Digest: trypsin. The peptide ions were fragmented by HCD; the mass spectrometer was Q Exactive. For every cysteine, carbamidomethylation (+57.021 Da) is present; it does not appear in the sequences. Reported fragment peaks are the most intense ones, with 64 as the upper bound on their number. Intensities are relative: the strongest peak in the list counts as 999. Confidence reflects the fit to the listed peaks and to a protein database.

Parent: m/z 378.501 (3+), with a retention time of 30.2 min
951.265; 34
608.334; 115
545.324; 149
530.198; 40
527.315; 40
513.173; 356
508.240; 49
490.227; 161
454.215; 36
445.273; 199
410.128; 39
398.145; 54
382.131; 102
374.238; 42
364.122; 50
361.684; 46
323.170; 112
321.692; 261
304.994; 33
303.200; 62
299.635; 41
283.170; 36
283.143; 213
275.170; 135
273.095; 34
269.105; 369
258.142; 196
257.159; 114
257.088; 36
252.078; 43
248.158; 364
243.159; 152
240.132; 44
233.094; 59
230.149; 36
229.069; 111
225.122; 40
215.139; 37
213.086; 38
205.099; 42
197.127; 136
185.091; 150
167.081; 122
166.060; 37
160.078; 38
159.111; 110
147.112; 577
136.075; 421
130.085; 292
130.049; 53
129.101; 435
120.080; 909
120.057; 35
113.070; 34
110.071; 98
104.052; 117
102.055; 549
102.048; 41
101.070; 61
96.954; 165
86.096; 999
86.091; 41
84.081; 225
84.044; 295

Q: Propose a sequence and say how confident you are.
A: {"MHEDIEMTK": 0.99}

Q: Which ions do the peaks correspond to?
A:
- 84.044: Imm-E-H2O
- 84.081: Imm-K-NH3
- 86.096: Imm-L/I
- 102.055: Imm-E
- 104.052: Imm-M
- 110.071: Imm-H
- 129.101: y1-H2O
- 130.085: y1-NH3
- 147.112: y1
- 230.149: y2-H2O
- 248.158: y2
- 257.088: b4^2
- 269.105: b2
- 364.122: int(HED-H2O)
- 382.131: int(HED)
- 398.145: b3
- 490.227: y4-H2O
- 508.240: y4
- 513.173: b4

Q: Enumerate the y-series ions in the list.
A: y1, y2 and y4.

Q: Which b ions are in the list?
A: b2, b3 and b4.